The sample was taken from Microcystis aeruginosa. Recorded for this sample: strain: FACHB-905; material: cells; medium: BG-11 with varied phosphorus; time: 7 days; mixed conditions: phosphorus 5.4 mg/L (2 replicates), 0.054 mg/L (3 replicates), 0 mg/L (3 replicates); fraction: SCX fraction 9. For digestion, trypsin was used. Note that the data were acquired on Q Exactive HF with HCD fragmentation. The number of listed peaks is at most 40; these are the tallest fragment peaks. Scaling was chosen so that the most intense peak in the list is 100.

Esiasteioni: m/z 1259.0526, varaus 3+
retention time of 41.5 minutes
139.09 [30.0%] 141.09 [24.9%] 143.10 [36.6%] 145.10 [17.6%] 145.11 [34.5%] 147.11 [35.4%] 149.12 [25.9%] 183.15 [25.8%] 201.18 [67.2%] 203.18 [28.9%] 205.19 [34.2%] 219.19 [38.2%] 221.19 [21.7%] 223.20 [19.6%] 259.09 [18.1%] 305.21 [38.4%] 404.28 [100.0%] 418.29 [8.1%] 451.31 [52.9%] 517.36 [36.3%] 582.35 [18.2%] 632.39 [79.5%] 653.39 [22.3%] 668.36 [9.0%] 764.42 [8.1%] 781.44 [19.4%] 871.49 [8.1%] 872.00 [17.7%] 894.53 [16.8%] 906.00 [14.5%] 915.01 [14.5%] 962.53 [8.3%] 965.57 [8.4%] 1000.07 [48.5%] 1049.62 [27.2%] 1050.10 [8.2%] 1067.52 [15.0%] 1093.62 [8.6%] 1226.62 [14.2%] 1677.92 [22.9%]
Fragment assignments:
305.21 → cleaved tag
404.28 → b1
451.31 → y1
517.36 → b2
582.35 → y2
632.39 → b3
653.39 → y3
764.42 → y4-NH3
781.44 → y4
871.49 → b10^2
894.53 → y5
906.00 → b11-H2O^2
915.01 → b11^2
962.53 → b12-H2O^2
965.57 → y6
1000.07 → b13^2
1093.62 → y7
1677.92 → y13
Assignment: (+304.21)-VLN(+0.98)GLK(+304.21)ETYNSLGVPISSTVQAIQAMK(+304.21)
Assignment confidence: 0.98
PTMs: an iTRAQ 8-plex tag on the N-terminus, deamidation on N3, an iTRAQ 8-plex tag on K6 and an iTRAQ 8-plex tag on K27
Elemental formula: C147[13C]21H284N41[15N]3O50S
Bond coverage: 14 of 26
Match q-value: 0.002
From protein: Allophycocyanin beta subunit (apcB, B0JRU8)
Taxon: Microcystis aeruginosa
Order not fixed by the main ion series: G4-N10, L12-G13, P15-V20